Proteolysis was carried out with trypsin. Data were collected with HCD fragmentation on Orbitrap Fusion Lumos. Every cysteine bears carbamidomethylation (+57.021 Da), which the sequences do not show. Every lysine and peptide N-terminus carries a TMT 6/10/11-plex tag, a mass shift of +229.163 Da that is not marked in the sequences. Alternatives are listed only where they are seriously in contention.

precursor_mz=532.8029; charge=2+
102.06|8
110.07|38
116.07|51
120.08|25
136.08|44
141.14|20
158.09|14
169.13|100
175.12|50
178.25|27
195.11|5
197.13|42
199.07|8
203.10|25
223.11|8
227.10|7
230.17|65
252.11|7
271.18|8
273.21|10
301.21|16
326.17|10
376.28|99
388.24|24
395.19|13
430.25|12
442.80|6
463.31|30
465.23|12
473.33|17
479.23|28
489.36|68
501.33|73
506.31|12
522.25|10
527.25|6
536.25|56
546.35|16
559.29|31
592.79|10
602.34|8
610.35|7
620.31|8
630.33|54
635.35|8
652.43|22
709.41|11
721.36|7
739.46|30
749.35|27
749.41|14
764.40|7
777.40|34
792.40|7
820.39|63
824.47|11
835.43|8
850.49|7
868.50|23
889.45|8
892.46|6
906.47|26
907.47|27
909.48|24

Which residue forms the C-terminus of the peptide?
Arginine, R.

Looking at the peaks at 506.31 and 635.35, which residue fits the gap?
Gap 129.04: glutamate (E), residue mass 129.04.

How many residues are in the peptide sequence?
Residues: 7.

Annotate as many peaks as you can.
175.12 (y1+), 506.31 (y4+), 635.35 (y5+), 764.40 (y6+), 301.21 (b1+), 430.25 (b2+), 559.29 (b3+), 630.33 (b4+), 777.40 (b5+), 158.09 (y1-NH3+), 271.18 (y2-NH3+), 273.21 (a1+), 602.34 (a4+), 749.41 (a5+), 102.06 (imm. E), 120.08 (imm. F), 230.17 (cleaved tag)

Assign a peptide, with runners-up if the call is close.
AEEAFLR [0.99]

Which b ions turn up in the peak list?
b1, b2, b3, b4 and b5.

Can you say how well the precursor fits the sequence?
By calculation the m/z is 532.8005, which means an error of +4.5 ppm.

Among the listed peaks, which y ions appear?
y1, y4, y5 and y6.